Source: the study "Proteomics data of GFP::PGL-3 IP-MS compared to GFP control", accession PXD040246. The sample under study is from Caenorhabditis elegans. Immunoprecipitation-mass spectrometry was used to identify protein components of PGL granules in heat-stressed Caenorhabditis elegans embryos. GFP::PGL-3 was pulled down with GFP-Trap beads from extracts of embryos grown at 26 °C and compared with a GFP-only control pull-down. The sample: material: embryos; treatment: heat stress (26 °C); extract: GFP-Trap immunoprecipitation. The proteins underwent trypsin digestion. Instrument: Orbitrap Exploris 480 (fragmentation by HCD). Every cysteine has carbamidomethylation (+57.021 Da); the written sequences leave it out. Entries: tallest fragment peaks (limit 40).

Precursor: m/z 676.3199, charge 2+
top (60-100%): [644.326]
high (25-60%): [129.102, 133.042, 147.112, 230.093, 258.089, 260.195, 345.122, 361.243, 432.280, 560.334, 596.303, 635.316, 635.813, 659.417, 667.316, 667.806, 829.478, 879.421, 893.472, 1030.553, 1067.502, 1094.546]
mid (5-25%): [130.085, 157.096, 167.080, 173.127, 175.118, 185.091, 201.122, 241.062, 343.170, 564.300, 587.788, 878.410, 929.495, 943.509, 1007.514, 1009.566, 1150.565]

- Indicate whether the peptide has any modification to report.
  Yes. Reportable: oxidation on M6.

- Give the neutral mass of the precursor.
  Neutral mass = 2 × (m/z − 1.00728) = 1350.625 Da.

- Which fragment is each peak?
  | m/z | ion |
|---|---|
| 147.112 | y1 +K |
| 260.195 | y2 +L |
| 361.243 | y3 +T |
| 432.280 | y4 +A |
| 560.334 | y5 +Q |
| 893.472 | y8 +SM[Oxidation]V |
| 1007.514 | y9 +N |
| 1094.546 | y10 +S |
| 596.303 | y11^2+ +P |
| 258.089 | b2 +CP |
| 345.122 | b3 +S |
| 129.102 | y1-H2O |
| 130.085 | y1-NH3 |
| 829.478 | y8-CH4SO |
| 1030.553 | y10-CH4SO |
| 564.300 | y11-CH4SO^2+ |
| 587.788 | y11-NH3^2+ |
| 133.042 | a1 |
| 230.093 | a2 |
| 667.316 | prec-H2O^2+ |
| 667.806 | prec-NH3^2+ |
| 157.096 | internal PS-CO |
| 167.080 | internal PS-H2O |
| 185.091 | internal PS |

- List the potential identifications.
  CPSNSM[Oxidation]VQATLK, 0.99

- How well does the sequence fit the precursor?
  The deviation from the calculated m/z of 676.3209 is -1.4 ppm.

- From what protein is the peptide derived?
  Importin N-terminal domain-containing protein (xpo-1, Q23089), residues 215 to 226.

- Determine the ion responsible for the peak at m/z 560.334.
  That's y5 at m/z 560.334, in other words the last 5 residues (QATLK), charge 1+.